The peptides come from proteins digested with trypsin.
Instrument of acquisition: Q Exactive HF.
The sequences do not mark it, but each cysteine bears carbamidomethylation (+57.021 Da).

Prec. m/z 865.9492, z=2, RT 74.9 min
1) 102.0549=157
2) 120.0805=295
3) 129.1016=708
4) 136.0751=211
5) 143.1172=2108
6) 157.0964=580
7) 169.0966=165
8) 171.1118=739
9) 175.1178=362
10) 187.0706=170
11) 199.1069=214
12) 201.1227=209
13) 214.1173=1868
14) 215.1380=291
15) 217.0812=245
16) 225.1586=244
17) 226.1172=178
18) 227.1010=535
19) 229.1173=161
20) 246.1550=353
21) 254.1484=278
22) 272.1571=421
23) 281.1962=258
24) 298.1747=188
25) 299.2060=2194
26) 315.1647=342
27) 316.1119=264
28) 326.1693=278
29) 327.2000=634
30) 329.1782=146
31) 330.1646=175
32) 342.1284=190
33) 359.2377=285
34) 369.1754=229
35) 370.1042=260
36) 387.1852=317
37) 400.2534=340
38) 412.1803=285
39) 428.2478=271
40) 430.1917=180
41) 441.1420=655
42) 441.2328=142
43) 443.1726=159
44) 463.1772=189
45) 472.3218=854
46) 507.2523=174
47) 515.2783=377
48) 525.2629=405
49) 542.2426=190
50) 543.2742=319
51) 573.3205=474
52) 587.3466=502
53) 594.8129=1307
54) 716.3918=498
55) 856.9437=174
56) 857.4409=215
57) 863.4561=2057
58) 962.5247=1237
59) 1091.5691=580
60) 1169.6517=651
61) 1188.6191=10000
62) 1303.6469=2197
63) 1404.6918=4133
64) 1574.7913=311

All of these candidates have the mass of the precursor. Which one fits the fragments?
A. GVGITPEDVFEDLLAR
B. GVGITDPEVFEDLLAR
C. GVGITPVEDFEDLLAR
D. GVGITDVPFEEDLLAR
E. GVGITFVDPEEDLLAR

B, sequence GVGITDPEVFEDLLAR. Matched b and y ion counts: 15 for A, 19 for B, 14 for C, 16 for D and 13 for E.

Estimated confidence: very strong
Fragment ions:
* 1188.6191 = y10+
* 1404.6918 = y12+
* 1303.6469 = y11+
* 299.2060 = a4+
* 143.1172 = internal GI-CO
* 863.4561 = y7+
* 214.1173 = b3+
* 594.8129 = y10++
* 962.5247 = y8+
* 472.3218 = y4+
* 171.1118 = internal GI
* 129.1016 = a2+
* 327.2000 = b4+
* 1091.5691 = y9+
* 157.0964 = b2+
* 227.1010 = internal PE
* 587.3466 = y5+
* 716.3918 = y6+
* 272.1571 = internal GIT
* 525.2629 = b6-H2O+
* 515.2783 = a6+
* 175.1178 = y1+
* 246.1550 = y2+
* 400.2534 = a5+
* 543.2742 = b6+
* 387.1852 = internal GITD
* 1574.7913 = y14+
* 120.0805 = Imm-F
* 215.1380 = internal IT
* 359.2377 = y3+
* 254.1484 = internal GIT-H2O
* 326.1693 = internal PEV
* 428.2478 = b5+
* 217.0812 = internal TD
* 857.4409 = p-NH3++
* 199.1069 = internal PE-CO
* 201.1227 = internal EV-CO
* 342.1284 = internal DPE
* 330.1646 = internal ITD
* 856.9437 = p-H2O++
* 229.1173 = internal EV
* 443.1726 = internal TDPE
* 102.0549 = Imm-E